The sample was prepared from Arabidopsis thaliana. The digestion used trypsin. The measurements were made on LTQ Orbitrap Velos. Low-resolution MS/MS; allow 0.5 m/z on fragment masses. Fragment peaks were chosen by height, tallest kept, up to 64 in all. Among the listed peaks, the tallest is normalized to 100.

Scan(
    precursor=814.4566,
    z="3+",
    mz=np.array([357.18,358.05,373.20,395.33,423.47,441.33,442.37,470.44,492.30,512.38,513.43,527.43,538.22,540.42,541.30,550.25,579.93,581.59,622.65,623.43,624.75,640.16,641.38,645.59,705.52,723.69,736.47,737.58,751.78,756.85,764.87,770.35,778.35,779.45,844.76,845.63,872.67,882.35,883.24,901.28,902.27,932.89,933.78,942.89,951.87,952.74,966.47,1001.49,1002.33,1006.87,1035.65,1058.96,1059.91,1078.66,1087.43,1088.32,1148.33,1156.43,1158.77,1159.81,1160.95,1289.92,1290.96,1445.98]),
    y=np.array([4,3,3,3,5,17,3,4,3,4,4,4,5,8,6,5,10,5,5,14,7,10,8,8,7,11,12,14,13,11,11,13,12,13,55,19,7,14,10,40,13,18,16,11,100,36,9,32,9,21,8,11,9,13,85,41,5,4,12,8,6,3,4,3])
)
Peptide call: [Acetyl]-LLGDVTIANGGVMPNIHNLLLPK (85%); something else (15%)
Modified residues: acetylation on the N-terminus
Formula: C110H185N29O31S
Calculated mass: 2440.3512 Da
Matched intensity: 53%
Bonds covered: 14 of 22
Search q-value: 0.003
Measured neutral mass: 2440.348 Da
Fragment annotation: 951.87 [y18^2]; 1087.43 [y21^2]; 844.76 [y16^2]; 901.28 [y17^2]; 1001.49 [y19^2]; 441.33 [b4]; 623.43 [b6-H2O]; 751.78 [y14^2]; 1158.77 [y10]; 736.47 [b7-H2O]; 1058.96 [y20^2]; 723.69 [y13^2]; 579.93 [y10^2]; 540.42 [b5]; 1159.81 [y10 M+1]; 645.59 [y11^2]; 1148.33 [b22^2]; 527.43 [b11^2]; 512.38 [a5]; 470.44 [y4]; 357.18 [y3]; 1289.92 [y11]; 442.37 [b4 M+1]; 1445.98 [y13]